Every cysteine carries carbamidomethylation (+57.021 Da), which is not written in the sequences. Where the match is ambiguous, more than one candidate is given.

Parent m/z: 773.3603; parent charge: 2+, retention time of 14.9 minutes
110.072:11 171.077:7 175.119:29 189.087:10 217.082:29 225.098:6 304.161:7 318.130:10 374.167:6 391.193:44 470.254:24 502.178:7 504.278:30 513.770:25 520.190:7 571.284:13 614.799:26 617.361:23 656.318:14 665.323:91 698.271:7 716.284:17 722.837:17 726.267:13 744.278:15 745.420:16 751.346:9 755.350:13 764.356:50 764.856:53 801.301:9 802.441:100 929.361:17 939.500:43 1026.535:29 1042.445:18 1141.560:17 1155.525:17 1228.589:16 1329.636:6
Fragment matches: 175.12 -> y1 | 304.16 -> y2 | 391.19 -> y3 | 504.28 -> y4 | 617.36 -> y5 | 745.42 -> y6 | 802.44 -> y7 | 939.50 -> y8 | 470.25 -> y8^2 | 1026.54 -> y9 | 513.77 -> y9^2 | 1141.56 -> y10 | 571.28 -> y10^2 | 1228.59 -> y11 | 614.80 -> y11^2 | 1329.64 -> y12 | 665.32 -> y12^2 | 722.84 -> y13^2 | 217.08 -> b2 | 318.13 -> b3 | 520.19 -> b5 | 744.28 -> b7 | 801.30 -> b8 | 929.36 -> b9 | 1042.45 -> b10 | 1155.53 -> b11 | 374.17 -> y3-NH3 | 656.32 -> y12-H2O^2 | 502.18 -> b5-H2O | 726.27 -> b7-H2O | 189.09 -> a2 | 716.28 -> a7 | 764.36 -> precursor-H2O^2 | 225.10 -> internal SH | 110.07 -> immonium H | 764.86 -> precursor-H2O^2 13C
Peptide: TDTSDSHGQIISER
Estimated probability: 0.99
Calculated monoisotopic mass: 1544.7067 Da
Explained intensity: 96%
Backbone bonds with an ion: 13 of 13
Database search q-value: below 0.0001
Organism: Photorhabdus laumondii
Measured neutral mass: 1544.706 Da
Order not fixed by the main ion series: none

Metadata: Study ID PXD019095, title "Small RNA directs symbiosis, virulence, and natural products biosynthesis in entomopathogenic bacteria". Species sampled: Photorhabdus laumondii. The sample was digested using trypsin. The instrument in this experiment was Q Exactive.